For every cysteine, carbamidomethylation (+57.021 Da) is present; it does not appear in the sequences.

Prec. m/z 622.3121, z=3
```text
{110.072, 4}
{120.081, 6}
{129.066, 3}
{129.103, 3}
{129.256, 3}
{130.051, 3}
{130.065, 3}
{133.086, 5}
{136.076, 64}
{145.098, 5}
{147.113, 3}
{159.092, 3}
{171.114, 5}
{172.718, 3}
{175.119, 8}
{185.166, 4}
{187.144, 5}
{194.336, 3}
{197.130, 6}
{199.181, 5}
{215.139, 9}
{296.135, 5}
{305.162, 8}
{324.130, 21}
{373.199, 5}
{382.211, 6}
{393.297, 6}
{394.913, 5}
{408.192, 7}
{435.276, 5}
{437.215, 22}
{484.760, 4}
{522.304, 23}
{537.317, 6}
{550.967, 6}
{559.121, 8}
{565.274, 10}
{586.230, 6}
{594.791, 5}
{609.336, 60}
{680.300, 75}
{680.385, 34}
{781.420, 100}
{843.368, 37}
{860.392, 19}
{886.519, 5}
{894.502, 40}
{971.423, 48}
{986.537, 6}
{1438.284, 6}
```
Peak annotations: 175.119 [y1]; 435.276 [y3]; 522.304 [y4]; 609.336 [y5]; 781.420 [y7]; 894.502 [y8]; 130.051 [b1]; 324.130 [b3]; 437.215 [b4]; 565.274 [b5]; 680.300 [b6]; 843.368 [b7]; 971.423 [b8]; 305.162 [y2-NH3]; 382.211 [y7-H2O++]; 296.135 [a3]; 187.144 [IT-CO internal]; 197.130 [IT-H2O internal]; 215.139 [IT internal]; 110.072 [immonium H]; 120.081 [immonium F]; 136.076 [immonium Y]
Sequence: (+42.01)-SGHIQDYQITASSIFR (99%)
Modified residues: acetylation on the N-terminus
Monoisotopic mass: 1863.9115 Da
Precursor mass error: +1.6 ppm
Bonds covered: 12 of 15
Organism: Homo sapiens

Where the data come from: Organism of origin: Homo sapiens. Proteins were proteolysed with trypsin. MS/MS fragmentation: HCD.